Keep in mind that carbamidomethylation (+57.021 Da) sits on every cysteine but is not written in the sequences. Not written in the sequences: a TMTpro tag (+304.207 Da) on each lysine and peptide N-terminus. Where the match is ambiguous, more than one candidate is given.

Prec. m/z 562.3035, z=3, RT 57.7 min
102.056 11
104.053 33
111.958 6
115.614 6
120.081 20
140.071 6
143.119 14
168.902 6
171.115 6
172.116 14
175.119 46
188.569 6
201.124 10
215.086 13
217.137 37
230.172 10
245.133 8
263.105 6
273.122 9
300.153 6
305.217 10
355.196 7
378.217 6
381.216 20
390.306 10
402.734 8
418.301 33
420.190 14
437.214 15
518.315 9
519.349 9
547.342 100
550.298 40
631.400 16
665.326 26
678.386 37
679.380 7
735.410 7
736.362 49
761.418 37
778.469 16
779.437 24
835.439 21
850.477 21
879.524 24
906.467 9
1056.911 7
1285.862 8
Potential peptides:
#1 LEMTAVADIFDR (0.99)
Mods: only the fixed ones | Molecular formula: C68[13C]7H122N16[15N]2O23S | Monoisotopic mass: 1683.8826 Da | Precursor error: +3.6 ppm | Matched intensity: 70% | Bonds covered: 10 of 11 | From protein: Microtubule-actin cross-linking factor 1, isoforms 6/7 (Macf1, Q69ZZ9) | Location: 2997-3008 | Taxon: Mus musculus | Observed mass: 1683.889 Da | Residues the ladder does not order: F10-D11
Peak identities:
102.056 11 Imm-E
104.053 33 Imm-M
111.958 6 n/a
115.614 6 n/a
120.081 20 Imm-F
140.071 6 n/a
143.119 14 int(AV-CO)
168.902 6 n/a
171.115 6 int(AV)
172.116 14 n/a
175.119 46 y1
188.569 6 n/a
201.124 10 n/a
215.086 13 n/a
217.137 37 n/a
230.172 10 n/a
245.133 8 n/a
263.105 6 int(FD)
273.122 9 y2-NH3
300.153 6 n/a
305.217 10 cleaved tag
355.196 7 n/a
378.217 6 n/a
381.216 20 n/a
390.306 10 a1
402.734 8 n/a
418.301 33 b1
420.190 14 y3-NH3
437.214 15 y3
518.315 9 n/a
519.349 9 a2
547.342 100 b2
550.298 40 y4
631.400 16 n/a
665.326 26 y5
678.386 37 b3
679.380 7 n/a
735.410 7 n/a
736.362 49 y6
761.418 37 b4-H2O
778.469 16 n/a
779.437 24 b4
835.439 21 y7
850.477 21 b5
879.524 24 n/a
906.467 9 y8
1056.911 7 n/a
1285.862 8 n/a

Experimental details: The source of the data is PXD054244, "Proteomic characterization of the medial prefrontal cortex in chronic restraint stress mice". Sample origin: Mus musculus. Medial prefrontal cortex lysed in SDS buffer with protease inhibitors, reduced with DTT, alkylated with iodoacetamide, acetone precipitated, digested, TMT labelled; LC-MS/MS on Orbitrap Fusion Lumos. Sample details: material: medial prefrontal cortex. The peptides come from proteins digested with trypsin. Instrument for these spectra: Orbitrap Fusion Lumos.